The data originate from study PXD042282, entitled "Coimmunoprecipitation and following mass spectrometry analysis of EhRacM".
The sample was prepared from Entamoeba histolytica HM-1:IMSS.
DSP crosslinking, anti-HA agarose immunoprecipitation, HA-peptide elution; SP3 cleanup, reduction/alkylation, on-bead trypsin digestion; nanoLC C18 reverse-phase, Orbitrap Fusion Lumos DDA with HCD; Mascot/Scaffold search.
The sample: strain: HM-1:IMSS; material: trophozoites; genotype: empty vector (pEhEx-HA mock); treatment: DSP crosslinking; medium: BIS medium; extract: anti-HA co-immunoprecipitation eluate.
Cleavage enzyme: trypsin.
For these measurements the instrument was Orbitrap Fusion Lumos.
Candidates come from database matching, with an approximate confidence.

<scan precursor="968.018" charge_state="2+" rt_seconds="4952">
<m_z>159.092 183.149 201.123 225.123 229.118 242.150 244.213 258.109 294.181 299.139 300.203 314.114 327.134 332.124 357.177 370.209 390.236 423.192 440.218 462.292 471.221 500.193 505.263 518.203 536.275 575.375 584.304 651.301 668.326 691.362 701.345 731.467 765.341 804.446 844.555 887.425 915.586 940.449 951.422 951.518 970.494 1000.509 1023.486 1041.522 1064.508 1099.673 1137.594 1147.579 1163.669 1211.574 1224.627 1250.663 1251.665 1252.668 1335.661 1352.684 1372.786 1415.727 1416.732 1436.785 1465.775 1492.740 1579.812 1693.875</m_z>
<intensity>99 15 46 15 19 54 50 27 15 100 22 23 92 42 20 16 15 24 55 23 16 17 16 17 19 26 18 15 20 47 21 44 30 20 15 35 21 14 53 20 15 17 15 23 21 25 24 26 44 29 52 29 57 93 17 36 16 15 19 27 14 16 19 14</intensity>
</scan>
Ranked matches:
1. IQQEC[Carbamidomethyl]ITM[Oxidation]AIGVLTTLK, 99%
PTMs: carbamidomethylation on C5 and oxidation on M8 | Calculated mass: 1934.0217 Da | Order not fixed by the main ion series: I1-Q2, C5-I6, T7-M8, G11-V12, T14-K17
Peak assignments: 462.292 = y4, 575.375 = y5, 731.467 = y7, 844.555 = y8, 915.586 = y9, 1163.669 = y11, 1436.785 = y13, 1693.875 = y15, 242.150 = b2, 370.209 = b3, 1099.673 = y11-CH4SO, 1372.786 = y13-CH4SO, 225.123 = b2-NH3
Likely co-fragmented peptide: DLQNLQSWFISVDKDK, 2+, precursor 968.49. Ions: 229.118 = b2, 357.177 = b3, 390.236 = y3, 471.221 = b4, 505.263 = y4, 584.304 = b5, 691.362 = y6, 804.446 = y7, 951.518 = y8, 1137.594 = y9, 1224.627 = y10, 1352.684 = y11, 1465.775 = y12, 1579.812 = y13